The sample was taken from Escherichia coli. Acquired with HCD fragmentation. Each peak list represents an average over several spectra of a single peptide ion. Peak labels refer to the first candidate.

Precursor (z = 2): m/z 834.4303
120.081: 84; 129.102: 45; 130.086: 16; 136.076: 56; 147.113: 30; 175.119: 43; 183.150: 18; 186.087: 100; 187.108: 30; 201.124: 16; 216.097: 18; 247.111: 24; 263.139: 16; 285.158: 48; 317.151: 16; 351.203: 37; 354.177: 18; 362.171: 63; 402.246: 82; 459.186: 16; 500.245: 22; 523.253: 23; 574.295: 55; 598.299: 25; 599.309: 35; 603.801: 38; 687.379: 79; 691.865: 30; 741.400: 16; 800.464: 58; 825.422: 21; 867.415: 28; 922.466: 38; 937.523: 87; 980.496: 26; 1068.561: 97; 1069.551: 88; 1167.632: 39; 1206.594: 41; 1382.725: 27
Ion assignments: 175.119 -> y1; 402.246 -> y4; 500.245 -> y5-NH3; 574.295 -> y6; 687.379 -> y7; 691.865 -> y13²⁺; 741.400 -> y14²⁺; 800.464 -> y8; 825.422 -> parent-H2O²⁺; 937.523 -> y9; 1068.561 -> y10; 1069.551 -> y10 isotope; 1167.632 -> y11; 1382.725 -> y13
Best match: AN(deam)VSQVMHIIGDVAGR - secure
Modifications: deamidation on N2
Chemical formula: C70H118N22O23S
Calculated monoisotopic mass: 1666.8461 Da
Explained intensity: 45%
Residues whose order the peaks leave open: A1-N2, S4-Q5, G11-D12, V13-G15